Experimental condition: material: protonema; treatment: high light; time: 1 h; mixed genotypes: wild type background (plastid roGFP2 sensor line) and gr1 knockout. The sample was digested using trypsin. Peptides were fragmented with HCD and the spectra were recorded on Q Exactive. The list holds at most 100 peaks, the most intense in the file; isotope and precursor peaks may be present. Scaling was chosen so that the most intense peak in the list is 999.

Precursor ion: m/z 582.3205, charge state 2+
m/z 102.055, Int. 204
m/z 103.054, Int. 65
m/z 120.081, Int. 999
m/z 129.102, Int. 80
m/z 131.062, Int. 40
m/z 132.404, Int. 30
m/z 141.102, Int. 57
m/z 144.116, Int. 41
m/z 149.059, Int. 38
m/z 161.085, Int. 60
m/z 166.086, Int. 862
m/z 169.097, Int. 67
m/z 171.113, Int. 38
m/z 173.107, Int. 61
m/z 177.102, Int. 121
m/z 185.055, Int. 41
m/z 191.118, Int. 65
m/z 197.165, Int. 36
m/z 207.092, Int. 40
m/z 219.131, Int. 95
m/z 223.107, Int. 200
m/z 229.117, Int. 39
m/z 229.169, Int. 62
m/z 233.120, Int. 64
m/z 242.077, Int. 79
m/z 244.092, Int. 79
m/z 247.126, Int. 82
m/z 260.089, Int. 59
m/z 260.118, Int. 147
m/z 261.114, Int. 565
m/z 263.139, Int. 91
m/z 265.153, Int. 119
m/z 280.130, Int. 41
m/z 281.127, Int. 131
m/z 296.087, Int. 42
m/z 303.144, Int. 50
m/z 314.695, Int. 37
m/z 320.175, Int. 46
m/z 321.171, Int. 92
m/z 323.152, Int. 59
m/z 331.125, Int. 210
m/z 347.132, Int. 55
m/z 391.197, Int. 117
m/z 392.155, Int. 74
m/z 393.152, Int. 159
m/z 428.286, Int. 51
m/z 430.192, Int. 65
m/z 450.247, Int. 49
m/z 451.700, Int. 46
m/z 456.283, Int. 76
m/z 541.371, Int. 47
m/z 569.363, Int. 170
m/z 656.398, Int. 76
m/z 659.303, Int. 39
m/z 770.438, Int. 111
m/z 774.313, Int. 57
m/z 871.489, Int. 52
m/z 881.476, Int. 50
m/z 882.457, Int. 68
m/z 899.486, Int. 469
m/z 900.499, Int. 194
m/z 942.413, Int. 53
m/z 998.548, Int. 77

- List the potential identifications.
  KLDVISNEVF
Probability correct: 0.99

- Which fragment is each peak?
  102.06 imm E, 120.08 imm F, 166.09 y1, 229.12 int(LD), 244.09 int(NE), 265.15 y2, 331.13 int(SNE), 428.29 a4, 430.19 int(SNEV), 450.25 b8^2+, 456.28 b4, 541.37 a5, 569.36 b5, 656.40 b6, 770.44 b7, 871.49 a8, 881.48 b8-18, 882.46 b8-17, 899.49 b8, 998.55 b9